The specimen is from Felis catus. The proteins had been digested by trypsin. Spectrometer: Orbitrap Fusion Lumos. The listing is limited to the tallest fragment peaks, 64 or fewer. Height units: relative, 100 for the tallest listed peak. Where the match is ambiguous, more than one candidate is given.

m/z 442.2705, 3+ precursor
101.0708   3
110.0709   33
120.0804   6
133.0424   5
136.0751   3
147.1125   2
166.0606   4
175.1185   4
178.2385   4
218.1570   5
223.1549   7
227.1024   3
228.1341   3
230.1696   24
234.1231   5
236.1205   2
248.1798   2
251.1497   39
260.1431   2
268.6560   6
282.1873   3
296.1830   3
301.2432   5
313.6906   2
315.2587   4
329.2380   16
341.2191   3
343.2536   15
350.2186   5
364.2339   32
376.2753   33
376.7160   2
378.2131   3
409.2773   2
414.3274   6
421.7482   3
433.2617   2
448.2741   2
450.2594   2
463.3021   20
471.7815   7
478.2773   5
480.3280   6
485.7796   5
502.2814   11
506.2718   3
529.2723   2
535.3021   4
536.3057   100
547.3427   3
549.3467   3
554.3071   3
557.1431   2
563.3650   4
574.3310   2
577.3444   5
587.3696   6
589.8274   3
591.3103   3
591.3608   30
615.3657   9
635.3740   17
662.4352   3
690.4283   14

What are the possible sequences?
LHIVQVVC[Carbamidomethyl]K[TMT6plex]
Estimated confidence: secure, 99%

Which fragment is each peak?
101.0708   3 imm. Q
110.0709   33 imm. H
120.0804   6 unassigned
133.0424   5 imm. C(cam)
136.0751   3 unassigned
147.1125   2 unassigned
166.0606   4 unassigned
175.1185   4 unassigned
178.2385   4 unassigned
218.1570   5 unassigned
223.1549   7 a2
227.1024   3 unassigned
228.1341   3 internal VQ
230.1696   24 tag ion
234.1231   5 unassigned
236.1205   2 unassigned
248.1798   2 unassigned
251.1497   39 b2
260.1431   2 y2-NH3²⁺
268.6560   6 y2²⁺
282.1873   3 unassigned
296.1830   3 b5²⁺
301.2432   5 unassigned
313.6906   2 unassigned
315.2587   4 unassigned
329.2380   16 unassigned
341.2191   3 internal IVQ
343.2536   15 unassigned
350.2186   5 internal HIV
364.2339   32 b3
376.2753   33 y1
376.7160   2 unassigned
378.2131   3 unassigned
409.2773   2 unassigned
414.3274   6 unassigned
421.7482   3 unassigned
433.2617   2 unassigned
448.2741   2 unassigned
450.2594   2 unassigned
463.3021   20 b4
471.7815   7 unassigned
478.2773   5 internal HIVQ
480.3280   6 unassigned
485.7796   5 unassigned
502.2814   11 unassigned
506.2718   3 unassigned
529.2723   2 unassigned
535.3021   4 unassigned
536.3057   100 y2
547.3427   3 unassigned
549.3467   3 unassigned
554.3071   3 unassigned
557.1431   2 unassigned
563.3650   4 a5
574.3310   2 b5-NH3
577.3444   5 unassigned
587.3696   6 unassigned
589.8274   3 unassigned
591.3103   3 unassigned
591.3608   30 b5
615.3657   9 unassigned
635.3740   17 y3
662.4352   3 a6
690.4283   14 b6

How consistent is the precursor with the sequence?
-0.2 ppm, based on a calculated m/z of 442.2706.